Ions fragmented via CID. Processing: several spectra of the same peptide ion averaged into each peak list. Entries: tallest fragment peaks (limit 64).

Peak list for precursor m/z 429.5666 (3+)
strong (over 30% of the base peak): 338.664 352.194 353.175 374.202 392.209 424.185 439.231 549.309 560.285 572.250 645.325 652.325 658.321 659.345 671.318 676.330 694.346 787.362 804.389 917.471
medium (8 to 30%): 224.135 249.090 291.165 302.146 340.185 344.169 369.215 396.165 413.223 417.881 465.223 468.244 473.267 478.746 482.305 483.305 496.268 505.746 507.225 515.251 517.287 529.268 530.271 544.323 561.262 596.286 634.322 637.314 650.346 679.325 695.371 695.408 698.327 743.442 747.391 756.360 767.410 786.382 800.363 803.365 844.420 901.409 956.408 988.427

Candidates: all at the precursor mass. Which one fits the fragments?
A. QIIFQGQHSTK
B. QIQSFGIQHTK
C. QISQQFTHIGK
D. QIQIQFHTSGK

D = QIQIQFHTSGK.

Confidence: 99%
What each peak is: 676.330: y6; 392.209: y4; 917.471: y8; 804.389: y7; 353.175: b3-17; 374.202: y4-18; 787.362: y7-17; 658.321: y6-18; 439.231: b7-18^2; 352.194: b3-18; 338.664: y6^2; 786.382: y7-18; 529.268: y5; 291.165: y3; 224.135: b2-18